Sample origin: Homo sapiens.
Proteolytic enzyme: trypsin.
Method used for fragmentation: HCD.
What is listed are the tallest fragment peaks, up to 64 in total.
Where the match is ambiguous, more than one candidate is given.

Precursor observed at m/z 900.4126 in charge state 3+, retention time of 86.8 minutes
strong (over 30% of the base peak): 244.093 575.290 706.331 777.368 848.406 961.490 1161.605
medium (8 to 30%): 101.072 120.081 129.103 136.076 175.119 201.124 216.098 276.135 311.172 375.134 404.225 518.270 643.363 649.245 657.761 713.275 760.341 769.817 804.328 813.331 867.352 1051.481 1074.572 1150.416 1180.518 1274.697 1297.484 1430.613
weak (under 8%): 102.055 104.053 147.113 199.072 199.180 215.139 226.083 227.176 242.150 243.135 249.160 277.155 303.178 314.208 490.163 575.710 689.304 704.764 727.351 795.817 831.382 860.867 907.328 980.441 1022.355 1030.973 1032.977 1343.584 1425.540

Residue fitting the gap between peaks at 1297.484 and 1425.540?
Gap 128.056: glutamine (Q), residue mass 128.059.

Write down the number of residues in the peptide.
A total of 23 residues.

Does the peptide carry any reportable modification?
Yes, it bears deamidation on N4 and carbamidomethylation on C5.

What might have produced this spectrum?
NEMN[+0.9840]C[+57.0215]KEDQFQLSLLAAMGNTQR [0.99]

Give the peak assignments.
imm Q 101.072, imm E 102.055, imm M 104.053, imm F 120.081, y1 175.119, internal LL-CO 199.180, internal LS 201.124, a2 216.098, b2-H2O 226.083, internal LL 227.176, internal QL 242.150, b2 244.093, internal QF 276.135, y2 303.178, internal LSL 314.208, b3 375.134, y3 404.225, b4 490.163, y4 518.270, y5 575.290, b9++ 575.710, b10++ 649.245, y6-NH3 689.304, b11-NH3++ 704.764, y6 706.331, b11++ 713.275, y7-NH3 760.341, b12++ 769.817, y7 777.368, b13-H2O++ 804.328, b13++ 813.331, y8-NH3 831.382, y8 848.406, b14-H2O++ 860.867, b7 907.328, y9 961.490, b8 1022.355, y10 1074.572, b9 1150.416, y11 1161.605, y12 1274.697, b10 1297.484, b11 1425.540

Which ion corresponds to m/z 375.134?
The annotation at m/z 375.134 is b3, which stands for the first 3 residues (NEM), charge 1+.

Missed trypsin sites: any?
1 found, after K6.

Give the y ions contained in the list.
y1, y2, y3, y4, y5, y6, y7, y8, y9, y10, y11 and y12.